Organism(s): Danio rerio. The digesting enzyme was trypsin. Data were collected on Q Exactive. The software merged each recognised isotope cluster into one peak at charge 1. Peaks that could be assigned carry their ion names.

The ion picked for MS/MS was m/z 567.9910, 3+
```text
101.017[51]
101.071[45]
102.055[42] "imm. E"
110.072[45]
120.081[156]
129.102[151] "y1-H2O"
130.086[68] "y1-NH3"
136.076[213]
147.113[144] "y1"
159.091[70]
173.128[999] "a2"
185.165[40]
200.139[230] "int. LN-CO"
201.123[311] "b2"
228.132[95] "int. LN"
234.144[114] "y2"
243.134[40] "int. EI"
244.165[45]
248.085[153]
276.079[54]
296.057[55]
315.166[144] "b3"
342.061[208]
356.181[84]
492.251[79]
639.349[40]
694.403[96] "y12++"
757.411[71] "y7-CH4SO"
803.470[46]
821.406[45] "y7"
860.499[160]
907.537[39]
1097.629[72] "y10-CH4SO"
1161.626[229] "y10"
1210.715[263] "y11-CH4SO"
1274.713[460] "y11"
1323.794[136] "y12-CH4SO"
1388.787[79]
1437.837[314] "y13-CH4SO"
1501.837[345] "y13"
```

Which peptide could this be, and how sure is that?
SLNIIARIPEITM[Oxidation]SK
Posterior probability: 0.99

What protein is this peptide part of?
Vitellogenin 1 (vtg1, Q1LWN2), residues 1312 to 1326; the same sequence is also encoded elsewhere (other genes: 1).

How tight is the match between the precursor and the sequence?
Against the calculated m/z of 567.9904, the error is +1.0 ppm.